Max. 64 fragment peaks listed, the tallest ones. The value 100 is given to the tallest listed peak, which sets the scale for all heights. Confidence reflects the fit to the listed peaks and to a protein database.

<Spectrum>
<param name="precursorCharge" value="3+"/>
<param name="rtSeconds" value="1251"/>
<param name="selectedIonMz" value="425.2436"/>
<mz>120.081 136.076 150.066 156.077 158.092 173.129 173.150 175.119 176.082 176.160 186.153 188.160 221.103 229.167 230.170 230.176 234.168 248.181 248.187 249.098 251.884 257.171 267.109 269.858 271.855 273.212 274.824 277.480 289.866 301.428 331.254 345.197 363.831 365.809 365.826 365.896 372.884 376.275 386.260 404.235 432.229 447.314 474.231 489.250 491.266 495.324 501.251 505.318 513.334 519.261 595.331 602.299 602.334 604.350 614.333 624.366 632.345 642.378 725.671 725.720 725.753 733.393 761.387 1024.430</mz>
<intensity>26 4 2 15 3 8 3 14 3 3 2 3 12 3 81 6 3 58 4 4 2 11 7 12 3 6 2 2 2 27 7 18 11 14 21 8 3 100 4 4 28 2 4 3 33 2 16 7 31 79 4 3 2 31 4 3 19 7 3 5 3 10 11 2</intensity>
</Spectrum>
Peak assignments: cleaved tag = 230.170, EH-H2O internal = 249.098, y2++ = 257.171, EH internal = 267.109, b1 = 345.197, y1 = 376.275, a2 = 404.235, b2 = 432.229, a3 = 491.266, y2-H2O = 495.324, b3-H2O = 501.251, y2 = 513.334, b3 = 519.261, a4 = 604.350, b4-H2O = 614.333, y3-H2O = 624.366, b4 = 632.345, y3 = 642.378, a5 = 733.393, b5 = 761.387
First choice: [TMT6plex]-DSSLEHK[TMT6plex]
Assignment confidence: 0.99
Mass error: +0.8 ppm
Backbone bonds with an ion: 6 of 6
From protein: Adenylate cyclase type 8 (Adcy8, P97490)
Protein positions: 695-701
Taxon: Mus musculus
Neutral mass: 1272.709 Da
Order not shown by the fragments: none

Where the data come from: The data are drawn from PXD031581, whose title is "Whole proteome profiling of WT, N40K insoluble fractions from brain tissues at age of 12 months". organism=Mus musculus. Recorded for this sample: run type: fraction series; material: hippocampus; time: 12 months of age; extract: RIPA-insoluble fraction (8 M urea, 2% SDS); tmt mix: wild type and N40K transgenic; fraction: 28. Proteins were proteolysed with trypsin. Fragmentation was carried out by HCD, with Q Exactive HF as the instrument.